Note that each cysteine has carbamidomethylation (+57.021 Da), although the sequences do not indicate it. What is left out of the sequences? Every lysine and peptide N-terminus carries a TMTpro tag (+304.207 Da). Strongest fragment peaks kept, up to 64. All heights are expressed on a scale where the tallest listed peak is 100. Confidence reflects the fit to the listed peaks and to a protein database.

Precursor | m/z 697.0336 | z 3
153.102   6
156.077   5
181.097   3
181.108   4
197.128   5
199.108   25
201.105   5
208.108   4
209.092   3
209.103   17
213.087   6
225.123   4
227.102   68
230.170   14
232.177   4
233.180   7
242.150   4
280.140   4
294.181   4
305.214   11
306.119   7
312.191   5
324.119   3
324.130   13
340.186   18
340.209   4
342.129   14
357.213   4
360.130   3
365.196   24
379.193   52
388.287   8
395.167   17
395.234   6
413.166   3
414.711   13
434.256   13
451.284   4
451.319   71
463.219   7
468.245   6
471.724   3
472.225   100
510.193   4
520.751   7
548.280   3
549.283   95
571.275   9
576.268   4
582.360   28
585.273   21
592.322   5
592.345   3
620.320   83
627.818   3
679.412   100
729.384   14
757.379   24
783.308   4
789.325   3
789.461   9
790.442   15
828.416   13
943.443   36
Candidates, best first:
* EDAHADPEIQPMK (confident, 99%)
Modifications: only the fixed ones
Theoretical neutral mass: 2088.0807 Da
Error: -0.8 ppm
Share of listed intensity explained: 86%
Cleavages seen: 11 of 12
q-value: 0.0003
Stretches of unproven order: I9-Q10
What each peak is: AH-CO internal = 181.108 | PE-CO internal = 199.108 | PE-H2O internal = 209.092 | AH internal = 209.103 | DP internal = 213.087 | PE internal = 227.102 | IQ internal = 242.150 | AHA internal = 280.140 | whole tag = 305.214 | DPE-H2O internal = 324.119 | DAH internal = 324.130 | PEI internal = 340.186 | y3++ = 340.209 | DPE internal = 342.129 | b4++ = 379.193 | DAHA internal = 395.167 | ADPE internal = 413.166 | b5++ = 414.711 | b1 = 434.256 | y1 = 451.319 | b6-H2O++ = 463.219 | PEIQ internal = 468.245 | b6++ = 472.225 | b7++ = 520.751 | b2 = 549.283 | b8-H2O++ = 576.268 | y2 = 582.360 | b8++ = 585.273 | a3 = 592.322 | b3 = 620.320 | y3 = 679.412 | a4 = 729.384 | b4 = 757.379 | y4-H2O = 789.461 | y4-NH3 = 790.442 | b5 = 828.416 | b6 = 943.443

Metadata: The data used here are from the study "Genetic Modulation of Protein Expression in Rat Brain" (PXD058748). The sample derives from Rattus norvegicus. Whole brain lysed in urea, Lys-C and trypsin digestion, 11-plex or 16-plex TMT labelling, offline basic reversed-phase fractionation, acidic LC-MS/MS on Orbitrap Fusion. The sample: material: whole brain. The protein sample was treated with trypsin for digestion. Instrument and fragmentation method: Orbitrap Fusion, HCD.